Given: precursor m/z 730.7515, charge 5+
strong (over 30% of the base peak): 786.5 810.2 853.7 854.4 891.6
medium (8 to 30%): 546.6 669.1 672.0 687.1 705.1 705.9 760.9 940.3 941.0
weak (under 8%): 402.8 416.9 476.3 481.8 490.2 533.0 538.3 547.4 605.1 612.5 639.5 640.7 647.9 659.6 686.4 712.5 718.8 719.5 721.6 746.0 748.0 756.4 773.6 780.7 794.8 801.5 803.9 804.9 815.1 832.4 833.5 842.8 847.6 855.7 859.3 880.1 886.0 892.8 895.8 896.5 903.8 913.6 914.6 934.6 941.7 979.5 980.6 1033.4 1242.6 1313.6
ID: FAKEENLFLMADEVYQHNVYAEGSAFHSFKK [90%]
Matched intensity: 27%; Bond coverage: 7 of 30
Matched peaks: 672.0 -> y17 3+; 786.5 -> y20 3+; 853.7 -> y22 3+; 940.3 -> y24 3+; 476.3 -> b4; 719.5 -> b6; 832.4 -> b7; 979.5 -> b8; 546.6 -> b9 2+; 705.1 -> y18 3+ or b12 2+; 833.5 -> b7 isotope; 980.6 -> b8 isotope

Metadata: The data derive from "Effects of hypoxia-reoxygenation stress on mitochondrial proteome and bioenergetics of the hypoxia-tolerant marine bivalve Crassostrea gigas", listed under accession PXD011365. Sample species: Magallana gigas. Experimental condition: material: gill mitochondria. Enzyme used for proteolysis: trypsin. How were the ions fragmented? By CID. MS2 resolution: low (0.5 m/z tolerance).